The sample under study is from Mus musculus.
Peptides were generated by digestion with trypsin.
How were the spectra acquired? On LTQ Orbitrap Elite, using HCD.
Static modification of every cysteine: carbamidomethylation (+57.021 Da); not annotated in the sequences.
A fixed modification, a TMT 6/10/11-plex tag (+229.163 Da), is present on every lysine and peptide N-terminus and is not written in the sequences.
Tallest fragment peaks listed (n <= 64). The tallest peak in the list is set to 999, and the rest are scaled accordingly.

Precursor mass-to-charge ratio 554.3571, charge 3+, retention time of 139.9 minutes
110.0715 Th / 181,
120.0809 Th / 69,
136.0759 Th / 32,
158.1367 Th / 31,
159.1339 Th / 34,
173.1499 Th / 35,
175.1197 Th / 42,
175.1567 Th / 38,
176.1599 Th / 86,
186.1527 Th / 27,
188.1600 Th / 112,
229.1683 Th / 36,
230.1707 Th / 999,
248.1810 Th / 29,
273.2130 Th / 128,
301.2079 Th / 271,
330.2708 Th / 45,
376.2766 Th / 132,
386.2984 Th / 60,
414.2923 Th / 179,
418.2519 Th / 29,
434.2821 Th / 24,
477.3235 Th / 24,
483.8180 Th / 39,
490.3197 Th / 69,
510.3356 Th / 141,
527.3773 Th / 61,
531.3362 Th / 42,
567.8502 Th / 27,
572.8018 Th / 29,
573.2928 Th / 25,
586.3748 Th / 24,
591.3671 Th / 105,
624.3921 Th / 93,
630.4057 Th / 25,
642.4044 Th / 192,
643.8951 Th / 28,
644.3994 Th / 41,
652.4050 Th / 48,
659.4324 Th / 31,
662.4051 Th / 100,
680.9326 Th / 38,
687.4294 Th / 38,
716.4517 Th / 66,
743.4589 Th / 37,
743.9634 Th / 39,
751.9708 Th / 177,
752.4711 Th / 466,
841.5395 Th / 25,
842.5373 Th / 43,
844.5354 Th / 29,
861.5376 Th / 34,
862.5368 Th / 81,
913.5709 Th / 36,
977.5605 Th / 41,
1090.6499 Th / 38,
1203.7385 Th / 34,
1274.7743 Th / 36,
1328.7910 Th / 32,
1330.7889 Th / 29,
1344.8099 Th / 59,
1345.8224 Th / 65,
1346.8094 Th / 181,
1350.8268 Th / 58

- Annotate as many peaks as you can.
  y1 (376.28); y2 (490.32); y3 (591.37); y4 (662.41); y5²⁺ (510.34); y6²⁺ (567.85); y7²⁺ (624.39); y8²⁺ (680.93); b1 (301.21); b2 (414.29); b3 (527.38); b4 (642.40); b7²⁺ (586.37); y4-H2O (644.40); a1 (273.21); a2 (386.30); whole tag (230.17)

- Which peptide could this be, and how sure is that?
  AILDKATNK [high, 99%]

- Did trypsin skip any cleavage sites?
  The number of missed sites is 1: after K5.

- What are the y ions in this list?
  y1, y2, y3, y4, y5, y6, y7 and y8.